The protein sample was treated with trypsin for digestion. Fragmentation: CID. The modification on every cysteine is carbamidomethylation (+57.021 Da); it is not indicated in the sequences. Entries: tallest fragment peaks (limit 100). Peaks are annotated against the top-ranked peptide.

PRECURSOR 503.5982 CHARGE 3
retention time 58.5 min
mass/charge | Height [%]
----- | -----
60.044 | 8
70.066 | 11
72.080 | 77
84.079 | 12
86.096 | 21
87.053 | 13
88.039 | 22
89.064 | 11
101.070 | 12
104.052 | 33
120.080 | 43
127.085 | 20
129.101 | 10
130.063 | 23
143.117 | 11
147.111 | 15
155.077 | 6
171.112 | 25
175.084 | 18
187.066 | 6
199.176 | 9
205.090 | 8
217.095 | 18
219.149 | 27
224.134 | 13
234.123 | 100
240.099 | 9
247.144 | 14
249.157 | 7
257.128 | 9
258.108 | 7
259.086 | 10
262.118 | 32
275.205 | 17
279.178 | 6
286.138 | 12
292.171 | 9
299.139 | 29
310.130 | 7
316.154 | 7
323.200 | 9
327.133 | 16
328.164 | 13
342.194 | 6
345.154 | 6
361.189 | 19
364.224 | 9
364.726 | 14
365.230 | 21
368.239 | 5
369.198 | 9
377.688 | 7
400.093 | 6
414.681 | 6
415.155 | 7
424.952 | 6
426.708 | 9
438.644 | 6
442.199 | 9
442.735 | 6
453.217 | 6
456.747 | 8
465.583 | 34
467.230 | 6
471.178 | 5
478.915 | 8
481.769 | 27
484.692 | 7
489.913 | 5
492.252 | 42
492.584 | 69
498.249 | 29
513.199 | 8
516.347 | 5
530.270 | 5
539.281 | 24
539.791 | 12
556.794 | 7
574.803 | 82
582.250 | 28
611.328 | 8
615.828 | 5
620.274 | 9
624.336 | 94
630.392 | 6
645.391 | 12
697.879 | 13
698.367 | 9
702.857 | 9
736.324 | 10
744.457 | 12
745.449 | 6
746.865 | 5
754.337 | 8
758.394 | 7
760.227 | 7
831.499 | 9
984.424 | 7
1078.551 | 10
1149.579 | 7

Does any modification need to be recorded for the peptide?
No, none to report.

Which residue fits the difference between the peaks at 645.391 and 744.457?
The gap equals 99.066 and corresponds to valine (V), which has a residue mass of 99.068.

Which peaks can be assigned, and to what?
mz,ion
147.111,y1
275.205,y2
516.347,y4
645.391,y5
323.200,y5++
744.457,y6
831.499,y7
481.769,y8++
539.281,y9++
574.803,y10++
624.336,y11++
697.879,y12++
465.583,y12+++
262.118,b2
361.189,b3
129.101,y1-H2O
364.224,y6-NH3++
530.270,y9-H2O++
615.828,y11-NH3++
234.123,a2
143.117,int(VA-CO)
171.112,int(VA)
219.149,int(FV-CO)
240.099,int(EQ-H2O)
247.144,int(FV)
258.108,int(EQ)
286.138,int(VAD)
60.044,S immonium
72.080,V immonium
84.079,K-NH3 immonium
86.096,L/I immonium
88.039,D immonium
101.070,Q immonium
104.052,M immonium
120.080,F immonium

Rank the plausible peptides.
NFVADMSVEQLKK - 99%